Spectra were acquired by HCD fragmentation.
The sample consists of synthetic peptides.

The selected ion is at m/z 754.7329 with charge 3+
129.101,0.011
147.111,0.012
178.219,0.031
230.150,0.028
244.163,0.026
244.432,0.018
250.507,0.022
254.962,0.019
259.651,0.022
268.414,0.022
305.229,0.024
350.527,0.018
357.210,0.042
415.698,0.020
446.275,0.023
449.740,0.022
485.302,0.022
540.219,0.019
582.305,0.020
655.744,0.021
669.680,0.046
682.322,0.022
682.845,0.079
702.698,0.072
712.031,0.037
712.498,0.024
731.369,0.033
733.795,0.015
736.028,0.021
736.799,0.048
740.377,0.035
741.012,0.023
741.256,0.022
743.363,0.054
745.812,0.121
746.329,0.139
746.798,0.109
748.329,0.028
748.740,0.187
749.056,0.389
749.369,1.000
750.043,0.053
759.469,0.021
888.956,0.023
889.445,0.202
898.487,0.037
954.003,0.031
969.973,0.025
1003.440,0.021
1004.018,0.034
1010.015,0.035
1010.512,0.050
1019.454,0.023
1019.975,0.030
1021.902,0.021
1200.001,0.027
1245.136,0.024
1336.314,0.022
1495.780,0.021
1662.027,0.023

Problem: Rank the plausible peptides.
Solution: GVVTKGIQDNSPQHSVENKPK, 99%

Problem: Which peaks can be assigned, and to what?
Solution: y1 147.111, y2 244.163, y10++ 582.305, y12++ 682.845, y16++ 889.445, y18++ 1004.018, y19+++ 702.698, b4 357.210, b5 485.302, b9 898.487, b14++ 731.369, b17++ 888.956, b19++ 1010.015, a2 129.101, parent-H2O+++ 748.740, parent-NH3+++ 749.056, b19++ isotope 1010.512